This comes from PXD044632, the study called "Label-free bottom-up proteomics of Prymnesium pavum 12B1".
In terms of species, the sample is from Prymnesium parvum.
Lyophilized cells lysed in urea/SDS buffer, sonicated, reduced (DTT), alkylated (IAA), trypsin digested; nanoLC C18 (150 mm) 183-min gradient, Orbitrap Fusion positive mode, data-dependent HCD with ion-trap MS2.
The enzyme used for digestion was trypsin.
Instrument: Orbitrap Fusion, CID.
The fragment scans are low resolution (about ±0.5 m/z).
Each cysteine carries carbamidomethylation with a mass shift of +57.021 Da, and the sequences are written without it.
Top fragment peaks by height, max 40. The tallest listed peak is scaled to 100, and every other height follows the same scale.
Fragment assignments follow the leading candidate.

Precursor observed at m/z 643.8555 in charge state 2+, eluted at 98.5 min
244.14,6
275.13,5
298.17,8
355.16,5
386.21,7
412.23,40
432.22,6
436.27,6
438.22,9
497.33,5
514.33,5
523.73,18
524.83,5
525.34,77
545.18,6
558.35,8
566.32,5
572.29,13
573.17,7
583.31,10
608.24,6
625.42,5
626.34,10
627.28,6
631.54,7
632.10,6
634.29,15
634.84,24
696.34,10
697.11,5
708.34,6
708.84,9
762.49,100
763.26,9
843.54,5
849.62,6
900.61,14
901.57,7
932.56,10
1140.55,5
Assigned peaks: 275.13 y3, 438.22 y4, 566.32 y6, 762.49 y8, 932.56 y10, 523.73 y12²⁺, 298.17 b3, 355.16 b4, 412.23 b5, 525.34 b6, 849.62 b10, 1140.55 b13, 497.33 a6, 634.84 prec-H2O²⁺
Putative peptide: [+27.9949]-VIGGGLPVGAYAGK [probable]
Mods: formylation on the N-terminus | Elemental formula: C59H95N15O17 | Bond coverage: 9 of 13 | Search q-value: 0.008 | Source protein: glutamate-1-semialdehyde 2,1-aminomutase (AB1Y20_012004, A0AB34IPD1) | Precursor neutral mass: 1285.696 Da